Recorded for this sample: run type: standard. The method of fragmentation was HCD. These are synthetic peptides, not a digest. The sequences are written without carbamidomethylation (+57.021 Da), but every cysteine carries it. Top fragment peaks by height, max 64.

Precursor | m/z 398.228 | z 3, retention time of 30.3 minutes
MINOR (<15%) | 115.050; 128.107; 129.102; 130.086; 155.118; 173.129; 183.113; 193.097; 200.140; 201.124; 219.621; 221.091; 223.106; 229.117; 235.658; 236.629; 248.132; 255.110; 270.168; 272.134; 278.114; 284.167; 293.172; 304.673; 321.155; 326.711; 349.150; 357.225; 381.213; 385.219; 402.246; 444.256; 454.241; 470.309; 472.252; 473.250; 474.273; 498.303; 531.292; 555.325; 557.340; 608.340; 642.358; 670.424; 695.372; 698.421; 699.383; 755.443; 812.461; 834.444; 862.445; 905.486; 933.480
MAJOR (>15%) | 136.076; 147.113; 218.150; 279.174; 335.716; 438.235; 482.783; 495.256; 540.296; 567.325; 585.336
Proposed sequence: LDRLSLGGYAK
Chance of being right: 0.99
Close rivals: none
Formula: C53H89N15O16; Monoisotopic mass: 1191.6612 Da; Bonds covered: 10 of 10; Measured neutral mass: 1191.662 Da
Annotation:
- 147.113: y1 +K
- 218.150: y2 +A
- 381.213: y3 +Y
- 438.235: y4 +G
- 219.621: y4++
- 495.256: y5 +G
- 248.132: y5++
- 608.340: y6 +L
- 304.673: y6++
- 695.372: y7 +S
- 482.783: y9++ +RL
- 540.296: y10++ +D
- 229.117: b2 +LD
- 385.219: b3 +R
- 498.303: b4 +L
- 585.336: b5 +S
- 293.172: b5++
- 698.421: b6 +L
- 755.443: b7 +G
- 812.461: b8 +G
- 129.102: y1-H2O
- 130.086: y1-NH3
- 200.140: y2-H2O
- 474.273: y9-NH3++
- 531.292: y10-H2O++
- 567.325: b5-H2O
- 284.167: b5-H2O++
- 201.124: a2
- 357.225: a3
- 470.309: a4
- 557.340: a5
- 670.424: a6
- 115.050: int. GG
- 193.097: int. GY-CO
- 221.091: int. GY
- 272.134: int. DR
- 278.114: int. GGY
- 349.150: int. GGYA
- 472.252: int. DRLS
- 136.076: immonium Y